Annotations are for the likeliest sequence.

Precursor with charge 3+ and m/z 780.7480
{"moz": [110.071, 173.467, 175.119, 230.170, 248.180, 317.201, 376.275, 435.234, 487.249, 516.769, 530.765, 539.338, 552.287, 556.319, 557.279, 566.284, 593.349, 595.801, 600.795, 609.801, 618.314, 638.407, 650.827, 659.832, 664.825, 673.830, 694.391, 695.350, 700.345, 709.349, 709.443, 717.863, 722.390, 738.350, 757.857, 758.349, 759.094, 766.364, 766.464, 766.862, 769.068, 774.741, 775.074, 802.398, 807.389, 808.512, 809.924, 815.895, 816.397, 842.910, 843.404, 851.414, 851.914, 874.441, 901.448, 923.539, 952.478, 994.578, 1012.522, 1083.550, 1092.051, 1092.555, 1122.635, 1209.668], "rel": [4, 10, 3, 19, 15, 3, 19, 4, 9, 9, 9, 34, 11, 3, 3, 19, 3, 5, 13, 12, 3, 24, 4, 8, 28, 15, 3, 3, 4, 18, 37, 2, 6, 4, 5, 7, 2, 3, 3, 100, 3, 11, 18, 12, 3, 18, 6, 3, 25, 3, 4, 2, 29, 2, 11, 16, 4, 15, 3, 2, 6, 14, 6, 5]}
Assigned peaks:
- 376.275: y1 +K[TMT6plex]
- 539.338: y2 +Y
- 638.407: y3 +V
- 709.443: y4 +A
- 808.512: y5 +V
- 923.539: y6 +D
- 994.578: y7 +A
- 1122.635: y8 +Q
- 1209.668: y9 +S
- 809.924: y13(2+)
- 874.441: y14(2+) +E
- 1012.522: y16(2+) +YI
- 317.201: b1 +[TMT6plex]-S
- 593.349: b3 +YI
- 722.390: b4 +E
- 487.249: b6(2+) +GH[Carbamidomethyl]
- 530.765: b7(2+) +S
- 566.284: b8(2+) +A
- 609.801: b9(2+) +S
- 673.830: b10(2+) +Q
- 709.349: b11(2+) +A
- 766.862: b12(2+) +D
- 816.397: b13(2+) +V
- 851.914: b14(2+) +A
- 901.448: b15(2+) +V
- 557.279: b8-18(2+)
- 600.795: b9-18(2+)
- 664.825: b10-18(2+)
- 700.345: b11-18(2+)
- 757.857: b12-18(2+)
- 758.349: b12-17(2+)
- 807.389: b13-18(2+)
- 842.910: b14-18(2+)
- 843.404: b14-17(2+)
- 774.741: prec-18(3+)
- 775.074: prec-17(3+)
- 110.071: imm(H)
- 230.170: intact tag
Shortlist:
1) [TMT6plex]-SYIEGH[Carbamidomethyl]SASQADVAVYK[TMT6plex] (confidence 0.75)
Neutral mass: 2339.222 Da

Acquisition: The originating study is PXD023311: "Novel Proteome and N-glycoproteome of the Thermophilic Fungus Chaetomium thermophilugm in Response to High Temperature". Organism(s): Thermochaetoides thermophila. Recorded for this sample: strain: CGMCC 3.17990; material: mycelium; medium: CCM medium; time: 3 days growth; temperature: 30, 50 and 55 °C mixed in one TMT set; fraction: 15. The digesting enzyme was trypsin. Run on Q Exactive Plus, fragmented with HCD.